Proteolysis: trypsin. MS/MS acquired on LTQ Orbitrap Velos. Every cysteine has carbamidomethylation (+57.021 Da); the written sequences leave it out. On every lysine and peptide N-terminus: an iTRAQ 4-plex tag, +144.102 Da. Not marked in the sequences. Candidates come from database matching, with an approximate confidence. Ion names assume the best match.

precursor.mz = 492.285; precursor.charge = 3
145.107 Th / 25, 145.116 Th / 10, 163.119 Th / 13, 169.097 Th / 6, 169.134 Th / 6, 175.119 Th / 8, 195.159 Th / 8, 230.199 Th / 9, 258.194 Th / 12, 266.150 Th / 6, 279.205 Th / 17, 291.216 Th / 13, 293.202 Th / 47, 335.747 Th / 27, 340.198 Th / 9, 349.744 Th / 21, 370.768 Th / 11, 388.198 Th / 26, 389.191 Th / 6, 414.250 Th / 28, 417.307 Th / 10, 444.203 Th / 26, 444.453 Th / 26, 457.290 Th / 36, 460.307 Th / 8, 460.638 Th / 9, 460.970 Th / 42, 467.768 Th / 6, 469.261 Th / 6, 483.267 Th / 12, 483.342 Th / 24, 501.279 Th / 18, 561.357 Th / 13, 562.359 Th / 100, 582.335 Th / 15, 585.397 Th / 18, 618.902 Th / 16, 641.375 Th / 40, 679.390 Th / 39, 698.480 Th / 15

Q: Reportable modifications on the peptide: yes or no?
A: Yep: phosphorylation on S7.

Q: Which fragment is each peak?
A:
175.119,y1
414.250,y4
389.191,y7 2+
417.307,b1
585.397,b3
293.202,b3 2+
698.480,b4
349.744,b4 2+
483.267,y5-H3PO4
582.335,y6-H3PO4
679.390,y7-H3PO4
340.198,y7-H3PO4 2+
145.107,whole tag

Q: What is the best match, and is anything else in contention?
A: KPALPVS(+79.97)PAAR
Confidence: 99%

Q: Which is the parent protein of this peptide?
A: Kanadaptin (SLC4A1AP, Q9BWU0), residues 22 to 32.